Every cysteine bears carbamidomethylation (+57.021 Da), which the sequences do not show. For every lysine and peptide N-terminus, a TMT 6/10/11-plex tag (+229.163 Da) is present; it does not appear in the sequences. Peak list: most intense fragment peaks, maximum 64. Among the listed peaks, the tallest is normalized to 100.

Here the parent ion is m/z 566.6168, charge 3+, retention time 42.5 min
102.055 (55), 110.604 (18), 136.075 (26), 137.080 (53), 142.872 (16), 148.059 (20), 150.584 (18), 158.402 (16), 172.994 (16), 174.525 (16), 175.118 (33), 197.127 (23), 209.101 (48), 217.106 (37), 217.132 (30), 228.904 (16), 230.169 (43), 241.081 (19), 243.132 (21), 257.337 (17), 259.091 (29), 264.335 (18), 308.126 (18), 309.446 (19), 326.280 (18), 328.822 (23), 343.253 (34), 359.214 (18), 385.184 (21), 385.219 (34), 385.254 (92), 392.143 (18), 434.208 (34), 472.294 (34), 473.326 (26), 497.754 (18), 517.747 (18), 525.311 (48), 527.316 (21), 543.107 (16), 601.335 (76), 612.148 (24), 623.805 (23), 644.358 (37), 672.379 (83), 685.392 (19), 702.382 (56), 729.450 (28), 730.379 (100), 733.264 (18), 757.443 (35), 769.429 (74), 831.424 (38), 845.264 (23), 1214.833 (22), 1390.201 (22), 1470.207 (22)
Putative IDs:
1. LEEETPFGT(+79.97)PLR: 0.99
PTMs: phosphorylation on T9
Bond coverage: 7 of 11
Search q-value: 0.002
Protein match: Histone acetyltransferase KAT6A isoform X1 (kat6a, A0AC58JH86)
Position in protein: 1116-1127
Residues the ladder does not order: P6-T9, P10-L11
Peak labels: 175.118 -> y1 +R; 385.254 -> y3 +PL; 434.208 -> y7++; 343.253 -> b1 +L; 472.294 -> b2 +E; 601.335 -> b3 +E; 730.379 -> b4 +E; 831.424 -> b5 +T; 525.311 -> y5-H3PO4; 672.379 -> y6-H3PO4; 769.429 -> y7-H3PO4; 385.219 -> y7-H3PO4++; 702.382 -> a4; 102.055 -> Imm-E; 230.169 -> whole tag

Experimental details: Species: Danio rerio. Digest: trypsin. Measured on Q Exactive Plus (HCD).